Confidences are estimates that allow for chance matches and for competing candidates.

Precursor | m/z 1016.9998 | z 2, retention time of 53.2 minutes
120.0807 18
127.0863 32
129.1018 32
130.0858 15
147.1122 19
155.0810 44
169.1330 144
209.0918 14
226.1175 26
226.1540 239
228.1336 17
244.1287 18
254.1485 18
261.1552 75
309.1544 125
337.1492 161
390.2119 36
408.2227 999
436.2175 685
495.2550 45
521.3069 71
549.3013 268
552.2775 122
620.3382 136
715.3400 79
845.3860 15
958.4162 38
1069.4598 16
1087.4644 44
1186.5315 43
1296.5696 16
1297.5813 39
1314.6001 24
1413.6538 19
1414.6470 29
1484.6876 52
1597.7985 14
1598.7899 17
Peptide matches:
1. [Gln->pyro-Glu]-QAGPVIAVQVENEYGSFNK (almost certain)
Elemental formula: C91H137N23O30; Monoisotopic mass: 2031.9902 Da; Intensity explained: 86%; Bond coverage: 14 of 18; Source protein: Beta-galactosidase-1-like protein 3 (GLB1L3, Q8NCI6); Protein's organism: Homo sapiens; Precursor neutral mass: 2031.985 Da
Explained peaks: 120.0807 is F immonium | 129.1018 is y1-H2O | 130.0858 is y1-NH3 | 147.1122 is y1 | 155.0810 is a2 | 226.1175 is internal AGP | 228.1336 is internal VQ | 244.1287 is y2-NH3 | 254.1485 is internal GPV | 261.1552 is y2 | 309.1544 is a4 | 337.1492 is b4 | 390.2119 is y3-H2O | 408.2227 is y3 | 436.2175 is b5 | 495.2550 is y4 | 521.3069 is a6 | 549.3013 is b6 | 552.2775 is y5 | 620.3382 is b7 | 715.3400 is y6 | 958.4162 is y8 | 1069.4598 is y9-H2O | 1087.4644 is y9 | 1186.5315 is y10 | 1296.5696 is y11-H2O | 1314.6001 is y11 | 1413.6538 is y12 | 1414.6470 is y12 M+1 | 1484.6876 is y13

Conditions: Sample: Homo sapiens. The proteins underwent trypsin digestion. The spectra were recorded with HCD fragmentation.